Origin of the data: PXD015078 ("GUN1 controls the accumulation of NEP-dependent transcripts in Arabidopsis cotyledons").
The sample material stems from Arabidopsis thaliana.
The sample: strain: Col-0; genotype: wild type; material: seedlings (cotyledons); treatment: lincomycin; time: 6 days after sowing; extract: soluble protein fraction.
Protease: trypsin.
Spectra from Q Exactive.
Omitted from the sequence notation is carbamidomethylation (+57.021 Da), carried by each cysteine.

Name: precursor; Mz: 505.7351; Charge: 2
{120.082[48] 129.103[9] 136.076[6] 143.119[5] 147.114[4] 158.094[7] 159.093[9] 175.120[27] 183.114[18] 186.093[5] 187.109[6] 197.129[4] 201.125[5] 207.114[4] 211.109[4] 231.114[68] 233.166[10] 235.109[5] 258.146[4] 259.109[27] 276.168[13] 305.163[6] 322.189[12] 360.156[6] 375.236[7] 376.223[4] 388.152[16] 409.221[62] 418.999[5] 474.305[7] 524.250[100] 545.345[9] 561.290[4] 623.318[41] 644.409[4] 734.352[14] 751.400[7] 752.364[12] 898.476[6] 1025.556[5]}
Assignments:
120.082 → immonium F
158.094 → y1-NH3+
175.120 → y1+
207.114 → internal SF-CO
231.114 → a2+
235.109 → internal SF
259.109 → b2+
305.163 → y2-NH3+
322.189 → y2+
360.156 → a3+
388.152 → b3+
409.221 → y3+
524.250 → y4+
623.318 → y5+
734.352 → y6-H2O+
752.364 → y6+
Likeliest peptide: (-17.03)-QFEVDSFR [confident]
Molecular formula: C46H63N11O15 | Error: +5.1 ppm | Cleavages seen: 6 of 7 | Measured neutral mass: 1009.456 Da | Order taken from the database: Q1-F2